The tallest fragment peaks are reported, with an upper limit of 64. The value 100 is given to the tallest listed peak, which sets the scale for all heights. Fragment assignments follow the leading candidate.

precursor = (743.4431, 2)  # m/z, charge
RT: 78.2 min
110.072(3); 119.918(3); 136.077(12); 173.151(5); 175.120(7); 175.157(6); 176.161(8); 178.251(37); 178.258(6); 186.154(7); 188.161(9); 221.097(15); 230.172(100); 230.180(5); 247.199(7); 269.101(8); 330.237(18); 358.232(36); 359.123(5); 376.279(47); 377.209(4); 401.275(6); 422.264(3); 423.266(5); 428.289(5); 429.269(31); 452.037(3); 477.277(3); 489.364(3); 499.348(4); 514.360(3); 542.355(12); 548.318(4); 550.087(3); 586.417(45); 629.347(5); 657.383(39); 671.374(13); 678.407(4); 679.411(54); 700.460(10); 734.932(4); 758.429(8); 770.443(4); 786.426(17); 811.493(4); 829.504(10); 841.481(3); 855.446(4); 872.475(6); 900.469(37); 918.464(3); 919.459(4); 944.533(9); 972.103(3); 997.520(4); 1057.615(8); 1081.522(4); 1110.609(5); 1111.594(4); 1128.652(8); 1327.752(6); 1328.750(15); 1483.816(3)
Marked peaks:
376.279 y(1)
489.364 y(2)
586.417 y(3)
700.460 y(4)
829.504 y(5)
944.533 y(6)
1057.615 y(7)
1128.652 y(8)
358.232 b(1)
429.269 b(2)
542.355 b(3)
657.383 b(4)
786.426 b(5)
900.469 b(6)
997.520 b(7)
1110.609 b(8)
811.493 y(5)-H2O
330.237 a(1)
401.275 a(2)
514.360 a(3)
758.429 a(5)
872.475 a(6)
734.932 p-NH3^2
359.123 internal-DEN
230.172 whole tag
Proposed peptides:
1) (tmt)-QALDENPLK(tmt), 0.99
From protein: TIGR02677 family protein (Dhaf_2033, B8FRF5)
Protein positions: 390-398
Organism: Desulfitobacterium hafniense
Observed mass: 1484.872 Da
Residues whose order the peaks leave open: none

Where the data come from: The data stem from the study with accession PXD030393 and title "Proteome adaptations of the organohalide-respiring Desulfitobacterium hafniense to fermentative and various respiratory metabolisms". The sample is from Desulfitobacterium hafniense DCB-2. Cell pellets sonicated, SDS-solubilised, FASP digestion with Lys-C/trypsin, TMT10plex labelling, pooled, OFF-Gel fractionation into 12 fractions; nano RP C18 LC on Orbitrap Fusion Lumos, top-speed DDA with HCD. Conditions of this sample: strain: DCB-2; material: cells; extract: OFF-Gel peptide fraction; fraction: 02. Digested with trypsin. Instrument: Orbitrap Fusion Lumos (fragmentation by HCD).